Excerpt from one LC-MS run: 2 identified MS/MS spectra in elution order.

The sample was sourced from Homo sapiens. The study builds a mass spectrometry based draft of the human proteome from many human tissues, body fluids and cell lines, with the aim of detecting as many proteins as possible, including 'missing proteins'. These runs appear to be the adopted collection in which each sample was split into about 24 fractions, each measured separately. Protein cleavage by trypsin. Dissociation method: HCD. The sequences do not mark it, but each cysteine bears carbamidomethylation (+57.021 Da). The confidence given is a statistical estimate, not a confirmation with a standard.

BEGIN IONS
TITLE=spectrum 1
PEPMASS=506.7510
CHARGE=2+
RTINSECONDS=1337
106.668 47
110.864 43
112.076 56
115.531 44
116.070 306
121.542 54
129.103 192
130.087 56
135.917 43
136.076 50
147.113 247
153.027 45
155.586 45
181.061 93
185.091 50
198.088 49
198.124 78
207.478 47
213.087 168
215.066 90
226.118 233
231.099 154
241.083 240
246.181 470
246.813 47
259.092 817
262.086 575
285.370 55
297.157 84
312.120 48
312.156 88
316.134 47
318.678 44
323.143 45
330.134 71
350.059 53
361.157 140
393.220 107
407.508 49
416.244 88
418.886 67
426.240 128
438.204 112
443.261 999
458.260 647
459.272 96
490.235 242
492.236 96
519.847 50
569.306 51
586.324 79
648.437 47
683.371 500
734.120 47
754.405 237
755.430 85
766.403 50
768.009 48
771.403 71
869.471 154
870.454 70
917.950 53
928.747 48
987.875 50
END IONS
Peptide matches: {"[+42.0106]-TDAPQPDVK": 0.99}
Intensity explained: 51%
Interpreted peaks: a1 = 116.070 | y1-H2O = 129.103 | y1-NH3 = 130.087 | y1 = 147.113 | internal PD-CO = 185.091 | internal PQ-CO = 198.124 | internal PD = 213.087 | internal PQ = 226.118 | a2 = 231.099 | b2-H2O = 241.083 | y2 = 246.181 | b2 = 259.092 | internal APQ = 297.157 | b3-H2O = 312.120 | internal PDV = 312.156 | y4 = 458.260 | y5 = 586.324 | y6 = 683.371 | y7 = 754.405

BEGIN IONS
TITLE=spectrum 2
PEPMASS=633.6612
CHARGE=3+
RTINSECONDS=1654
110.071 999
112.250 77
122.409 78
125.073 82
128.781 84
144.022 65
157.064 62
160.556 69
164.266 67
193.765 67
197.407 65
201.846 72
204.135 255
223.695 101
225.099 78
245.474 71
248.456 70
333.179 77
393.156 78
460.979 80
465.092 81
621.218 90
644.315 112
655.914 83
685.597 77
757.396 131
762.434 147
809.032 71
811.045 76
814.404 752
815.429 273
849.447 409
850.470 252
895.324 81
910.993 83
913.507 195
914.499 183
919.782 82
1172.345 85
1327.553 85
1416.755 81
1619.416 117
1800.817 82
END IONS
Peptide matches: {"SLRIYESHVGISSHEGK": 0.90}
Intensity explained: 43%
Interpreted peaks: H immonium = 110.071 | y2 = 204.135 | internal SH = 225.099 | y3 = 333.179 | y7 = 757.396 | y8 = 814.404 | b7 = 849.447